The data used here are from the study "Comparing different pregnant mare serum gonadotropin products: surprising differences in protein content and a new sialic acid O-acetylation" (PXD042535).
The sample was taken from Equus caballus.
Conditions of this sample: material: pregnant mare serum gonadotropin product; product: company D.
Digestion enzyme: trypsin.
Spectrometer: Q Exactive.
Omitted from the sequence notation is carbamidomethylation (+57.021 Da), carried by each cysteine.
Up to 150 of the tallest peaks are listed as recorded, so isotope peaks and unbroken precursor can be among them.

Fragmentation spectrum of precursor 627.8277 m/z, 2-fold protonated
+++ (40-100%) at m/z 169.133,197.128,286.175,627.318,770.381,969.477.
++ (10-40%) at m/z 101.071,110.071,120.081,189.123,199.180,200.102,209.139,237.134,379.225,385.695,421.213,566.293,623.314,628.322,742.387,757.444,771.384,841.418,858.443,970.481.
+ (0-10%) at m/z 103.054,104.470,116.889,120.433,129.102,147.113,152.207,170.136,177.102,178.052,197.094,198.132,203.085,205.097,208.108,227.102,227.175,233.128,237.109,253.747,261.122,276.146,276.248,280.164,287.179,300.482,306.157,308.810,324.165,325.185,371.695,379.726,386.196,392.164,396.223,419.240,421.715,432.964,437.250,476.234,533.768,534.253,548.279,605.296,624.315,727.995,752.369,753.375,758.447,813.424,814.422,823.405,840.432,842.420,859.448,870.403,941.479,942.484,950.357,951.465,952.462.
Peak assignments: 101.07 = Q immonium; 110.07 = H immonium; 120.08 = F immonium; 169.13 = int PV-CO; 170.14 = int PV-CO 13C; 177.10 = int GF-CO; 189.12 = y2+; 197.13 = int PV; 198.13 = int PV 13C; 200.10 = int AQ; 205.10 = int GF; 209.14 = a2+; 237.13 = b2+; 286.18 = y3+; 287.18 = y3+ 13C; 306.16 = b3-H2O+; 324.17 = b3+; 325.19 = int QPV; 385.70 = b7++; 386.20 = b7++ 13C; 396.22 = y4-H2O+; 419.24 = b4-H2O+; 421.21 = b8++; 421.72 = b8++ 13C; 437.25 = b4+; 476.23 = b9-H2O++; 533.77 = b10++; 548.28 = b5-H2O+; 566.29 = b5+; 623.31 = b6+; 624.32 = b6+ 13C; 742.39 = a7+; 752.37 = b7-H2O+; 753.38 = b7-H2O+ 13C; 770.38 = b7+; 771.38 = b7+ 13C; 813.42 = a8+; 814.42 = a8+ 13C; 823.41 = b8-H2O+; 841.42 = b8+; 842.42 = b8+ 13C; 941.48 = a9+; 942.48 = a9+ 13C; 951.47 = b9-H2O+; 952.46 = b9-H2O+ 13C; 969.48 = b9+; 970.48 = b9+ 13C
Proposed sequence: HVSLEGFAQPVA
Confidence: confident
PTMs: none; Monoisotopic mass: 1253.6404 Da; Share of listed intensity explained: 77%; Bond coverage: 9 of 11; Neutral mass: 1253.641 Da; Residues the ladder does not order: H1-V2, V11-A12